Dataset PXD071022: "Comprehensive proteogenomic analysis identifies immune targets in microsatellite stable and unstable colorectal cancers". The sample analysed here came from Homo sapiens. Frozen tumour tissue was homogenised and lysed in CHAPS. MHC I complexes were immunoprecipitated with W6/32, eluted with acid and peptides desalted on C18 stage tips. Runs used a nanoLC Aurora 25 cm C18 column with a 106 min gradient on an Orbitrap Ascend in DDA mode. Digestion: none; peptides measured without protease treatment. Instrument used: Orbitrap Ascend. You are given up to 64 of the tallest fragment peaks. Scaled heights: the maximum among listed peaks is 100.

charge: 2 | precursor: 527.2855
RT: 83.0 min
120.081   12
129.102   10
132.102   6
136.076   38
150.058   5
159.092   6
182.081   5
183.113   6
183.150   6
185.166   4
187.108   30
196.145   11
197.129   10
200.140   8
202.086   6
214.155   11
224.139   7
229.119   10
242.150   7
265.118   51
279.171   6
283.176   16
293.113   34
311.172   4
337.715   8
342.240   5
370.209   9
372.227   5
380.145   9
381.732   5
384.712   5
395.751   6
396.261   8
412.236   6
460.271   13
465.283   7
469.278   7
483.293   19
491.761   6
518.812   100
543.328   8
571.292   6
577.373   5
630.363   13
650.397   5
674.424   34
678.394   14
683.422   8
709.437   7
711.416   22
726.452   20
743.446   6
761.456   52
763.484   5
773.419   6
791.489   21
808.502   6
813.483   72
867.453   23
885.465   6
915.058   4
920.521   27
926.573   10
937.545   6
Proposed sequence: YESPGKIFL, almost certain
PTMs: none
Elemental formula: C51H76N10O14
Monoisotopic mass: 1052.5542 Da
Precursor error: +2.1 ppm
Bond coverage: 5 of 8
Protein: Mis18-binding protein 1 (MIS18BP1, Q6P0N0)
Position in protein: 108-116
Neutral mass: 1052.556 Da
Order not fixed by the main ion series: Y1-E2, G5-I7
Fragment assignments: 132.102 -> y1 | 279.171 -> y2 | 577.373 -> y5 | 674.424 -> y6 | 337.715 -> y6^2 | 761.456 -> y7 | 293.113 -> b2 | 380.145 -> b3 | 743.446 -> y7-H2O | 372.227 -> y7-H2O^2 | 265.118 -> a2 | 283.176 -> internal PGK | 370.209 -> internal SPGK | 396.261 -> internal PGKI | 543.328 -> internal PGKIF | 120.081 -> imm(F) | 136.076 -> imm(Y)